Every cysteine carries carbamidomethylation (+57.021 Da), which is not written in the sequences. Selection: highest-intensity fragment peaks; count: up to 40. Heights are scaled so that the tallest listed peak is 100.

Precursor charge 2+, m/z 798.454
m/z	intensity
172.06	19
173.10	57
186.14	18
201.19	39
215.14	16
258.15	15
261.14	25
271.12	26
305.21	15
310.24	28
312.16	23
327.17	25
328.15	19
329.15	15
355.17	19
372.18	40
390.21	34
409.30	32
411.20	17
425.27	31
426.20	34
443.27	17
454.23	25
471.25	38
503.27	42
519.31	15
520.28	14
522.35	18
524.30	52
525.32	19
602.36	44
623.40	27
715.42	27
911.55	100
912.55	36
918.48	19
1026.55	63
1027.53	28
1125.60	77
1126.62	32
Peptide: SLGNVVDPVIVIEGGK
ID confidence: confident, 99%
Mods: none; Matched intensity: 62%; Source protein: Isoleucine--tRNA ligase (ileS, Q10YK7); Residues: 616-631; Order not shown by the fragments: S1-L2, P8-V9, G14-K16
Fragment ions:
- 173.10: a2
- 186.14: y2-18
- 201.19: b2
- 258.15: b3
- 261.14: y3
- 355.17: b4-17
- 372.18: b4
- 390.21: y4
- 443.27: a5
- 454.23: b5-17
- 471.25: b5
- 503.27: y5
- 602.36: y6
- 715.42: y7
- 911.55: y9
- 912.55: y9 isotope
- 1026.55: y10
- 1027.53: y10 isotope
- 1125.60: y11
- 1126.62: y11 isotope

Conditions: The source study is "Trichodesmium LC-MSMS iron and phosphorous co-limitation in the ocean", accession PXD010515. Organism(s): Trichodesmium erythraeum IMS101. Digestion was done with trypsin. Spectra from Orbitrap Fusion. Low-resolution MS/MS; allow 0.5 m/z on fragment masses.